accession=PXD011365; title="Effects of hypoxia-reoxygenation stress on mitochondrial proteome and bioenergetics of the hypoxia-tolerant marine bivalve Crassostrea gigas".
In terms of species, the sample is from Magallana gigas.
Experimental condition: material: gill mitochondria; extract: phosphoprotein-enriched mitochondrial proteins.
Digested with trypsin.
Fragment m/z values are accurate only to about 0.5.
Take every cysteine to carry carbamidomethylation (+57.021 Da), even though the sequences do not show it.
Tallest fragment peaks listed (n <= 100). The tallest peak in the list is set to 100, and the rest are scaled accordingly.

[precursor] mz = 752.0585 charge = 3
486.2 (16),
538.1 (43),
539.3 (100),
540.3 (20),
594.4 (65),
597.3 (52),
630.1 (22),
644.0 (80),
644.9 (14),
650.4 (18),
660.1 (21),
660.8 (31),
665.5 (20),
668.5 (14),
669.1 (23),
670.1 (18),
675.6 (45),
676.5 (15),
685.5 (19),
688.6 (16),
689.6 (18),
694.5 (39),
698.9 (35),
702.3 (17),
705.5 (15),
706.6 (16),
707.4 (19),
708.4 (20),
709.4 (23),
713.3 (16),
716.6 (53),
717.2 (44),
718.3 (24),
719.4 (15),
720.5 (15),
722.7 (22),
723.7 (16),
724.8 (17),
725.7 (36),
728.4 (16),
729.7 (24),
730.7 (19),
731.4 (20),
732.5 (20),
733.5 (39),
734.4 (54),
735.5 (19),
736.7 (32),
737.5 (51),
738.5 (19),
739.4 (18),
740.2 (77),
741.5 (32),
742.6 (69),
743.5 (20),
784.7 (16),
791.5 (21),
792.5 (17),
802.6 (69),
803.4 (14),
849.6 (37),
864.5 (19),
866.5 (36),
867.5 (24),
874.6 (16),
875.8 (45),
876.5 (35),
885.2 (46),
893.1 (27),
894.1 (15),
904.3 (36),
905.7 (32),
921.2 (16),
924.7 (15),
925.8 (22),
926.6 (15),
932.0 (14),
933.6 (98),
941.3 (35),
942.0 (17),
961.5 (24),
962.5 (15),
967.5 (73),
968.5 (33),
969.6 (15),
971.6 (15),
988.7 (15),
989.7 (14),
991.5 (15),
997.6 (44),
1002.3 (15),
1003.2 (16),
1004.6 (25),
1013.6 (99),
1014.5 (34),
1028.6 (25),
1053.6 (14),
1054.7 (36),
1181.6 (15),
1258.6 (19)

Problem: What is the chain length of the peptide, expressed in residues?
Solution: It contains 20 residues.

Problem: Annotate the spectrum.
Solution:
791.5,y7
904.3,y8
538.1,y10^2+
594.4,y11^2+
716.6,y13^2+
849.6,y15^2+
885.2,y16^2+
941.3,y17^2+
486.2,b4
732.5,b13^2+
1054.7,b19^2+
961.5,y9 or b17^2+

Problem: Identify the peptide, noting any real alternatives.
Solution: EGWLAEHMLILGIENSKGEK (strong, 95%)

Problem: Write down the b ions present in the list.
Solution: b4, b13 and b19.

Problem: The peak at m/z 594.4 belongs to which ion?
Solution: m/z 594.4 is identified as y11^2+, representing the last 11 residues (ILGIENSKGEK), charge 2+.